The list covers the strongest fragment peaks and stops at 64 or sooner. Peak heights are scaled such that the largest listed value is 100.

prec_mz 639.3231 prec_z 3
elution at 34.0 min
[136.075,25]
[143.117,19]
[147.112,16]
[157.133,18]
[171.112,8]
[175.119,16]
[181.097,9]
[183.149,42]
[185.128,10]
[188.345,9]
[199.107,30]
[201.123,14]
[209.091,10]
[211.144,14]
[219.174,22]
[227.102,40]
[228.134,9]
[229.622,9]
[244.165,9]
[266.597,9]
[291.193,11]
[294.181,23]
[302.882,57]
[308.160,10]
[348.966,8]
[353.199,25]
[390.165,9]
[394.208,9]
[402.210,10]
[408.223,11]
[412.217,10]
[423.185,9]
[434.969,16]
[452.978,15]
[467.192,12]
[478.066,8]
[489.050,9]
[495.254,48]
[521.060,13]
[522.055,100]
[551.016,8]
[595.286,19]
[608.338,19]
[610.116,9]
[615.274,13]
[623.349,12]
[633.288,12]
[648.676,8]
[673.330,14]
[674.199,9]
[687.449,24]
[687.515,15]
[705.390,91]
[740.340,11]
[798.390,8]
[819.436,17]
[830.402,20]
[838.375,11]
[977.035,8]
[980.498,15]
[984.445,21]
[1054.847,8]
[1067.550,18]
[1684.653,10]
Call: (+26)-EAYKDFFGINPISNFK (confidence 90%)
Calculated monoisotopic mass: 1914.9516 Da
Precursor error: -2.2 ppm
Matched intensity: 38%
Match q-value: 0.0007
From protein: Sarcalumenin (Srl, Q7TQ48)
Taxon: Mus musculus
Assignments:
136.075 immonium Y
147.112 y1
199.107 a2
209.091 b2-H2O
227.102 b2
294.181 y2
353.199 y6^2
390.165 b3
408.223 y3
412.217 internal-NPIS
467.192 internal-DFFG
495.254 y4
608.338 y5
615.274 b5-H2O
633.288 b5
705.390 y6
819.436 y7
984.445 b8

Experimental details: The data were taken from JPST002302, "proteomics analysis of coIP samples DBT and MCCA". The sample derives from Mus musculus. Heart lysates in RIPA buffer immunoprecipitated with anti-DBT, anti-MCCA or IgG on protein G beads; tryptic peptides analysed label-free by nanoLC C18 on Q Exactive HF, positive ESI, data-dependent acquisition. Conditions of this sample: treatment: anti-MCCA antibody pull-down. enzyme=trypsin. The fragmentation method was HCD.